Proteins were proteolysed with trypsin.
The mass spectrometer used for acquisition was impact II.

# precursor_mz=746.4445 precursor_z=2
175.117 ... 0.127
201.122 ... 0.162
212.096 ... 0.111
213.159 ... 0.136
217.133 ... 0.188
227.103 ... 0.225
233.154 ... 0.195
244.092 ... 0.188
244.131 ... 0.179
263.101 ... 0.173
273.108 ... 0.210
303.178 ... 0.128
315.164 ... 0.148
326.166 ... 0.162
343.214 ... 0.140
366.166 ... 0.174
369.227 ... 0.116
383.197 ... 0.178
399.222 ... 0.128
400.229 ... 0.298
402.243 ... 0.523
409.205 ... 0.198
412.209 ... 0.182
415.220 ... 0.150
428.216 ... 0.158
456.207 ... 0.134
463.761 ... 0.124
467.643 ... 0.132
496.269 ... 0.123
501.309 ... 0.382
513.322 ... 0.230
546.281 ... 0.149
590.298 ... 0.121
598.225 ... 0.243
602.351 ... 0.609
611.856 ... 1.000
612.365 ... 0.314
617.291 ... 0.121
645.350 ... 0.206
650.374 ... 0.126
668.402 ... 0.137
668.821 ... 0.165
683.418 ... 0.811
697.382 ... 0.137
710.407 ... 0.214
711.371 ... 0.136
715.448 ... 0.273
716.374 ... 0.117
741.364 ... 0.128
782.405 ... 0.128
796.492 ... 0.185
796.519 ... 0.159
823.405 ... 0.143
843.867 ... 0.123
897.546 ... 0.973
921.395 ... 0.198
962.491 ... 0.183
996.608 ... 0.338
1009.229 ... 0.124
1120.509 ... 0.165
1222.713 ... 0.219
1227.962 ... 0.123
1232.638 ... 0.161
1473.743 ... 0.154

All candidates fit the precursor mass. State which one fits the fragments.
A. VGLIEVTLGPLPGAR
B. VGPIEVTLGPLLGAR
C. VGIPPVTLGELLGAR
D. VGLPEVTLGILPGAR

D
Ion types: b and y; matched: 7 for A, 8 for B, 5 for C and 12 for D.

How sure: confident
Peaks accounted for: y1 = 175.117, y3 = 303.178, y4-NH3 = 383.197, y4 = 400.229, b5 = 496.269, y5 = 513.322, y12²⁺ = 611.856, y13²⁺ = 668.402, y7 = 683.418, y8 = 796.492, y9 = 897.546, y10 = 996.608, y12 = 1222.713